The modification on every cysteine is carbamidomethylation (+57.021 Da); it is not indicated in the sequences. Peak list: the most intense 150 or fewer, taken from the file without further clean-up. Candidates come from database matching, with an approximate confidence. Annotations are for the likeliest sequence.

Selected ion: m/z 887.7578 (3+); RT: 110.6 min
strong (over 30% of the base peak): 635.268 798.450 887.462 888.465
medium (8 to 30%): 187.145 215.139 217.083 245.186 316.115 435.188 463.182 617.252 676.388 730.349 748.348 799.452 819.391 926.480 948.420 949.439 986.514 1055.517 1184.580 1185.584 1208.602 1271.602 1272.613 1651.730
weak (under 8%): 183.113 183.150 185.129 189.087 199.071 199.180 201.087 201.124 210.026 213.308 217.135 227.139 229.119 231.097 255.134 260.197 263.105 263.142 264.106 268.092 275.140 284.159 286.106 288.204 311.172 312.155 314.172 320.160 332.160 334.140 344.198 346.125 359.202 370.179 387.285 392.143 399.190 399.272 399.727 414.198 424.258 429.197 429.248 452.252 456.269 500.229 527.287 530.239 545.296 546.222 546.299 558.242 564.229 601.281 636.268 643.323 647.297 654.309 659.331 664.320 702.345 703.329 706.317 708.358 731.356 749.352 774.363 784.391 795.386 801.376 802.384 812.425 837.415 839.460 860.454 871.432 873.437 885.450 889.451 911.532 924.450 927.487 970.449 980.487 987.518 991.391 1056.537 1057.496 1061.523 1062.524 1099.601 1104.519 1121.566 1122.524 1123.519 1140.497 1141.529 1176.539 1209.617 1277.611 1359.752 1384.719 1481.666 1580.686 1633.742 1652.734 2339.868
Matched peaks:
245.186  y(2) +LI
676.388  y(6)
839.460  y(7) +Y
926.480  y(8) +S
1055.517  y(9) +E
1184.580  y(10) +E
1271.602  y(11) +S
320.160  b(3) +TAF
435.188  b(4) +D
564.229  b(5) +E
635.268  b(6) +A
748.348  b(7) +I
819.391  b(8) +A
948.420  b(9) +E
1061.523  b(10) +L
1176.539  b(11) +D
1277.611  b(12) +T
1057.496  b(19)^2
546.222  b(5)-H2O
617.252  b(6)-H2O
730.349  b(7)-H2O
801.376  b(8)-H2O
183.113  internal LS-H2O
185.129  internal AI
187.145  internal TL-CO
189.087  internal ST
199.071  internal DT-H2O
201.087  internal EA
201.124  internal LS
215.139  internal TL
217.083  internal DT
229.119  internal LD
263.105  internal FD
314.172  internal EAI
316.115  internal DEA
334.140  internal AFD
346.125  internal SEE
392.143  internal FDE
429.197  internal DEAI
463.182  internal AFDE
636.268  b(6) isotope
731.356  b(7)-H2O isotope
749.352  b(7) isotope
802.384  b(8)-H2O isotope
927.487  y(8) isotope
1062.524  b(10) isotope
1185.584  y(10) isotope
1272.613  y(11) isotope
Sequence: TAFDEAIAELDTLSEESYKDSTLI
Est. probability: 99%
Alternatives: none close
Modifications: none; Error: -2.9 ppm; Explained intensity: 43%; Protein match: 14-3-3 protein zeta/delta (YWHAZ, P63104); Taxon: Homo sapiens; Precursor neutral mass: 2660.252 Da

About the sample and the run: The specimen is from Homo sapiens. Experimental condition: material: lung tissue; clinical group: lung adenocarcinoma tumor; method: nanoLC-MS/MS, Q Exactive Plus, data-dependent, label-free. Dissociation method: HCD.